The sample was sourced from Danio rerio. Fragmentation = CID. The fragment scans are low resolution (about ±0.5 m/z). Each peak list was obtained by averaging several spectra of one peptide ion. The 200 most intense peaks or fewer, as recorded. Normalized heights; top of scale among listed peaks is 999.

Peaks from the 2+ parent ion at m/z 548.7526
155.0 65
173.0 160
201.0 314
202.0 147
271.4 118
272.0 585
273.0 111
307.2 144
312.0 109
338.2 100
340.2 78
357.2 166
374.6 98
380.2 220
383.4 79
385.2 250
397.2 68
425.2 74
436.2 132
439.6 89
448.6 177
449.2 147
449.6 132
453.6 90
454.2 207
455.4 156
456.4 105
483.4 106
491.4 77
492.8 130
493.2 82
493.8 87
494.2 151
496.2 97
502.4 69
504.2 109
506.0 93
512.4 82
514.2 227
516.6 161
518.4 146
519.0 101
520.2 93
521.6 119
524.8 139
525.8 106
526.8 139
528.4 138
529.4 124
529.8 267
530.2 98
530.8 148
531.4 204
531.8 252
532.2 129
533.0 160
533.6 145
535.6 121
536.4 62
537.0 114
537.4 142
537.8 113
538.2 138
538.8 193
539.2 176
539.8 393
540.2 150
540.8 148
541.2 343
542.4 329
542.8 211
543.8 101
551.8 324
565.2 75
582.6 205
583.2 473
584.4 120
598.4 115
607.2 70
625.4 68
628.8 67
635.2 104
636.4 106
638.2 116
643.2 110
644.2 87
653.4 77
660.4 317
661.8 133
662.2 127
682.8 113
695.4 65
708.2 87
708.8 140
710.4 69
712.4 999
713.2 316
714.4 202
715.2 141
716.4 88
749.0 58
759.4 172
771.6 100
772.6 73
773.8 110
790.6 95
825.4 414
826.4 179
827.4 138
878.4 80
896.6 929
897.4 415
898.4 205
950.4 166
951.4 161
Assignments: 307.2 y2 | 454.2 y3 | 583.2 y4 | 712.4 y5 | 825.4 y6 | 896.6 y7 | 201.0 b2 | 272.0 b3 | 385.2 b4 | 514.2 b5 | 643.2 b6 | 950.4 b8 | 436.2 y3-18 | 565.2 y4-18 | 695.4 y5-17 | 878.4 y7-18 | 496.2 b5-18 | 625.4 b6-18 | 173.0 a2 | 539.8 p-18^2 | 826.4 y6 iso1 | 897.4 y7 iso1
Best match: AEALEEFC[+57.0215]K
Reliability: almost certain
PTMs: carbamidomethylation on C8
Molecular formula: C47H73N11O17S
Intensity explained: 34%
Bonds covered: 7 of 8
Residues whose order the peaks leave open: A1-E2